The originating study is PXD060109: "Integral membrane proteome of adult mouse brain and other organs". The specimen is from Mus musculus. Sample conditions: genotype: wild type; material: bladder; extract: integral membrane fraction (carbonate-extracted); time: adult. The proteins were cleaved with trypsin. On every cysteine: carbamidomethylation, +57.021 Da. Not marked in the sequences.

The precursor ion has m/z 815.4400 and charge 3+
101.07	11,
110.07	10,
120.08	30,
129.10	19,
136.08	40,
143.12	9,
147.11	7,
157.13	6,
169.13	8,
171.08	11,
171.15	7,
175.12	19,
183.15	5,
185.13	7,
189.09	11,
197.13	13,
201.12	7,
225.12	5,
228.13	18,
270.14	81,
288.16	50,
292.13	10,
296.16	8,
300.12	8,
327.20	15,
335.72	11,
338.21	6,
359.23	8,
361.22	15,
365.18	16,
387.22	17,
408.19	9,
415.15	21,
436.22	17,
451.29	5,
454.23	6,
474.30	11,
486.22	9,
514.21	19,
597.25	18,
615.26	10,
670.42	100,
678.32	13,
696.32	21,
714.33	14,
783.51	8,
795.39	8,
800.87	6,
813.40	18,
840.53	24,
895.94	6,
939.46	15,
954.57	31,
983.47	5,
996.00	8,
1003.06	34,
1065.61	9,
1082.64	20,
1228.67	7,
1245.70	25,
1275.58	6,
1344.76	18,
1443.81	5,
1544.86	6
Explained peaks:
175.12	y1 +R
361.22	y3 +SV
474.30	y4 +I
670.42	y6 +PV
335.72	y6(2+)
783.51	y7 +L
840.53	y8 +G
954.57	y9 +N
1082.64	y10 +Q
1245.70	y11 +Y
1344.76	y12 +V
189.09	b2 +ST
288.16	b3 +V
387.22	b4 +V
327.20	y6-NH3(2+)
1065.61	y10-NH3
1228.67	y11-NH3
171.08	b2-H2O
270.14	b3-H2O
983.47	b10-H2O
359.23	a4
169.13	int VP-CO
197.13	int VP
201.12	int TV
292.13	int YQ
300.12	int PSD
415.15	int PSDD
514.21	int PSDDV
101.07	Q immonium
136.08	Y immonium
Best match: STVVPSDDVTVVYQNGLPVISVR 99%
Elemental formula: C108H178N28O36 | Monoisotopic mass: 2443.2959 Da | Error: +0.9 ppm | Matched intensity: 62% | Cleavages seen: 13 of 22 | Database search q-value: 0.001 | Species: Mus musculus | Neutral mass: 2443.298 Da | Order not fixed by the main ion series: S1-T2, P5-V11, P18-V19, S21-V22